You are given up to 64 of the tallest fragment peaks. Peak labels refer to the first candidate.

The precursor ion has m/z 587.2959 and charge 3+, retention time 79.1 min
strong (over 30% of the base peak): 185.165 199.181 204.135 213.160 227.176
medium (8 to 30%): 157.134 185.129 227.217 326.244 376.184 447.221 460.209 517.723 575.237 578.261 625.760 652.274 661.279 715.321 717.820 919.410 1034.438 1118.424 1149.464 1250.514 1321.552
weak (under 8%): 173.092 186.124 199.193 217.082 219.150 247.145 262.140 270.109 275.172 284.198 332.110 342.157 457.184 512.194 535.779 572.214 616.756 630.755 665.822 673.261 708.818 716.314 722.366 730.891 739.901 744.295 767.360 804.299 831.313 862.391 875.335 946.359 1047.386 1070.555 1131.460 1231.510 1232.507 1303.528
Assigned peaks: 199.18 a2, 227.18 b2, 185.17 internal LV-CO, 204.14 y2, 213.16 internal LV, 661.28 y13(2+), 715.32 y7, 578.26 y6, 625.76 y12(2+), 1250.51 y12, 447.22 y5, 1149.46 y11, 1321.55 y13, 919.41 y9, 326.24 b3, 1034.44 y10, 185.13 internal LA, 157.13 internal LA-CO, 717.82 y14(2+), 652.27 y13-H2O(2+), 376.18 y4, 517.72 y10(2+), 575.24 y11(2+), 460.21 y9(2+), 284.20 internal VLA, 173.09 internal AT, 616.76 y12-H2O(2+), 217.08 internal TD, 708.82 y14-H2O(2+), 186.12 y2-H2O, 862.39 y8, 1232.51 y12-H2O, 342.16 internal GFH, 1131.46 y11-H2O, 767.36 y15(2+), 332.11 internal TDD, 457.18 internal DGFH
Candidate peptides:
* LLVLATDDGFHMAGDGK | very high
Modifications: none | Calculated monoisotopic mass: 1758.8611 Da | Matched intensity: 84% | Source protein: Integrin beta (itgb2, E7FCN5) | Location: 262-278 | Measured neutral mass: 1758.866 Da | Stretches of unproven order: G14-D15, G16-K17

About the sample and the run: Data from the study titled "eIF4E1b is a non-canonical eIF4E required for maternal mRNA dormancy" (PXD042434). Sampled organism(s): Danio rerio. The peptides result from digestion with trypsin. How were the ions fragmented? By HCD.